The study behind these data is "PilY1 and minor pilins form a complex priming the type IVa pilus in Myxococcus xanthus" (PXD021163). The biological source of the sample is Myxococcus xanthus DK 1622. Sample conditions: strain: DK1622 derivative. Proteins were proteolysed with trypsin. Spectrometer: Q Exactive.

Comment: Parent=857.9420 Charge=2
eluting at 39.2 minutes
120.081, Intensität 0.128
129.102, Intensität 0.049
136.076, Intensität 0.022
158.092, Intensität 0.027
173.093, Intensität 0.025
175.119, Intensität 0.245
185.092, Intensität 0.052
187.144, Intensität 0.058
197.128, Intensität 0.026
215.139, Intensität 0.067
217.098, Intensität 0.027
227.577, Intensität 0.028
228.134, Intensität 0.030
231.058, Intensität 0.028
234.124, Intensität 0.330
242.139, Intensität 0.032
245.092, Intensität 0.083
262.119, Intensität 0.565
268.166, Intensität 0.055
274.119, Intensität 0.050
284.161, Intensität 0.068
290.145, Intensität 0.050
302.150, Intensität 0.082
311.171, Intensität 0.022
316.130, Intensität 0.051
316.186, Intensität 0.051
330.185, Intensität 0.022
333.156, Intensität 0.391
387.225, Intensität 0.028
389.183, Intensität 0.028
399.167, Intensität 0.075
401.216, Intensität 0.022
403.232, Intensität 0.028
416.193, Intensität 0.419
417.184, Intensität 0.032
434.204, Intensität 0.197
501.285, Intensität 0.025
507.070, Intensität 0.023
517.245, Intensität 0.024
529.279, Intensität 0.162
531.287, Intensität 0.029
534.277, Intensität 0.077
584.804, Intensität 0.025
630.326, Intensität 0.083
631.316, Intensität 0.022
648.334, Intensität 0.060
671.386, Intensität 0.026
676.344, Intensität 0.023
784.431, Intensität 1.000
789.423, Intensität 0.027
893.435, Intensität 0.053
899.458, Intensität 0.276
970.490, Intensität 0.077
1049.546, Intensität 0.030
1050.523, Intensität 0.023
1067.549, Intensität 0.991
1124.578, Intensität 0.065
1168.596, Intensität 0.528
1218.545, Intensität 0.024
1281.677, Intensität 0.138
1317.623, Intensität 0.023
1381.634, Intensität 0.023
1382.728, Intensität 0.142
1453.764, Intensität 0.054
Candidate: NFATITPADGPVQIDR
Probability: 99%
Molecular formula: C75H119N21O25; Calculated mass: 1713.8686 Da; Error: +0.5 ppm; Matched intensity: 86%; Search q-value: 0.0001; Protein: RND transporter, hydrophobe/amphiphile efflux-1 (HAE1) family (MXAN_2967, Q1D847); Organism: Myxococcus xanthus; Observed mass: 1713.869 Da; Order not fixed by the main ion series: N1-F2, G10-V12
Fragment annotation:
y1: 175.119
y2: 290.145
y3: 403.232
y4: 531.287
y7: 784.431
y8: 899.458
y9: 970.490
y10: 1067.549
y10(2+): 534.277
y11: 1168.596
y11(2+): 584.804
y12: 1281.677
y13: 1382.728
y14: 1453.764
b2: 262.119
b3: 333.156
b4: 434.204
b6: 648.334
y1-NH3: 158.092
y10-H2O: 1049.546
y10-NH3: 1050.523
b2-NH3: 245.092
b3-NH3: 316.130
b4-H2O: 416.193
b5-H2O: 529.279
b6-H2O: 630.326
a2: 234.124
int. AT: 173.093
int. TI-CO: 187.144
int. PV: 197.128
int. TI: 215.139
int. VQ: 228.134
int. TIT: 316.186
int. ATIT: 387.225
imm. F: 120.081